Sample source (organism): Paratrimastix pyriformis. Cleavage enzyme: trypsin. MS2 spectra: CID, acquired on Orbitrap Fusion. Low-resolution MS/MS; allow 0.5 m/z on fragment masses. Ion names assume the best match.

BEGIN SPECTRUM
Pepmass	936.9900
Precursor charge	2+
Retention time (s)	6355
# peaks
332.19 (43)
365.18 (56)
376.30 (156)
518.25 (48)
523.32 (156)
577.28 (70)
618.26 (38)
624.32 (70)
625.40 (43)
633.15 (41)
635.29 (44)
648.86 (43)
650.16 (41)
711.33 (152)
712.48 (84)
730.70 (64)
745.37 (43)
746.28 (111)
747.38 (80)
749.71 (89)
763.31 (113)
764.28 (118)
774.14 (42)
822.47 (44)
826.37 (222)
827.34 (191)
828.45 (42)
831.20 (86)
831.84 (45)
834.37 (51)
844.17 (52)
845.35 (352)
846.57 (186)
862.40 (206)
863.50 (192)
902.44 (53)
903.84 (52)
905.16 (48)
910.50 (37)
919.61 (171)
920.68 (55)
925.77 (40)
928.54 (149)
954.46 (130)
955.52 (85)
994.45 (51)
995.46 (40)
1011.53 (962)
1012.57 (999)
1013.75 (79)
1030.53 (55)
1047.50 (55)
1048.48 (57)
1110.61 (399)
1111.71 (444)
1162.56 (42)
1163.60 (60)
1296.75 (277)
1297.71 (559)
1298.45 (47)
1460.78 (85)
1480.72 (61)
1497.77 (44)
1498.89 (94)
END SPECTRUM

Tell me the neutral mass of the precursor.
A neutral mass of 1871.965 Da follows from (m/z − 1.00728) × 2.

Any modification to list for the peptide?
Yes - a TMT 6/10/11-plex tag on K14.

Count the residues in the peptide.
The peptide has 14 residues.

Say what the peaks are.
376.30,y1 +K[TMT6plex]
523.32,y2 +F
624.32,y3 +T
711.33,y4 +S
826.37,y5 +D
954.46,y6 +Q
1011.53,y7 +G
1110.61,y8 +V
1296.75,y9 +W
648.86,y9^2+
831.20,y12^2+ +NSY
577.28,b5
763.31,b6 +W
862.40,b7 +V
919.61,b8 +G
1047.50,b9 +Q
1162.56,b10 +D
1497.77,b13 +STF
994.45,y7-17
745.37,b6-18
746.28,b6-17
845.35,b7-17
902.44,b8-17
1030.53,b9-17
1480.72,b13-17
834.37,a7
712.48,y4 isotope
920.68,b8 isotope
955.52,y6 isotope
995.46,y7-17 isotope

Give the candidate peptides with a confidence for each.
VLNSYWVGQDSTFK[TMT6plex] (confidence 0.99)

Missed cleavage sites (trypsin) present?
Zero missed sites.

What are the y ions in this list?
y1, y2, y3, y4, y5, y6, y7, y8, y9 and y12.